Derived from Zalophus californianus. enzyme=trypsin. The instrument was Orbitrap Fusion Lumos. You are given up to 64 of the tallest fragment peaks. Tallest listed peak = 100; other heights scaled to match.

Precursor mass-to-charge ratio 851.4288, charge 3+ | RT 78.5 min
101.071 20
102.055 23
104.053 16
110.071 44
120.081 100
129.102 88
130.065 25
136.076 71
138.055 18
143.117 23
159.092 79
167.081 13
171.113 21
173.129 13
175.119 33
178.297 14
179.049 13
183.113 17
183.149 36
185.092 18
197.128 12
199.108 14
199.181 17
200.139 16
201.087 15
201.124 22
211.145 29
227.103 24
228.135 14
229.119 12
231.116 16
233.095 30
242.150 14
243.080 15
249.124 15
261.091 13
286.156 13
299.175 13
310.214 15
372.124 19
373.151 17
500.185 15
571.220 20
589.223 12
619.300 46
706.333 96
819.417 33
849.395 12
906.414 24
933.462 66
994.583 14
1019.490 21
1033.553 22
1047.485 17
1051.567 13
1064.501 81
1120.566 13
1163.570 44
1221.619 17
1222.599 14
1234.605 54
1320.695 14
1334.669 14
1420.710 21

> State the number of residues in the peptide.
It contains 24 residues.

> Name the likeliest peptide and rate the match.
1. EMEAGAFLGLLSVAVMNLSGNC[Carbamidomethyl]LR | 99%

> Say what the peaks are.
102.055 is a(1); 104.053 is Imm-M; 120.081 is Imm-F; 143.117 is internal LG-CO; 171.113 is internal LG; 173.129 is internal LS-CO; 175.119 is y(1); 183.113 is internal LS-H2O; 200.139 is internal NL-CO; 201.087 is internal EA; 201.124 is internal LS; 228.135 is internal NL; 231.116 is internal VM; 233.095 is a(2); 243.080 is b(2)-H2O; 261.091 is b(2); 372.124 is b(3)-H2O; 500.185 is b(5)-H2O; 571.220 is b(6)-H2O; 619.300 is y(5); 706.333 is y(6); 819.417 is y(7); 906.414 is b(9); 933.462 is y(8); 1019.490 is b(10); 1064.501 is y(9); 1163.570 is y(10); 1234.605 is y(11); 1420.710 is y(13)

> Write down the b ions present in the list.
b2, b9 and b10.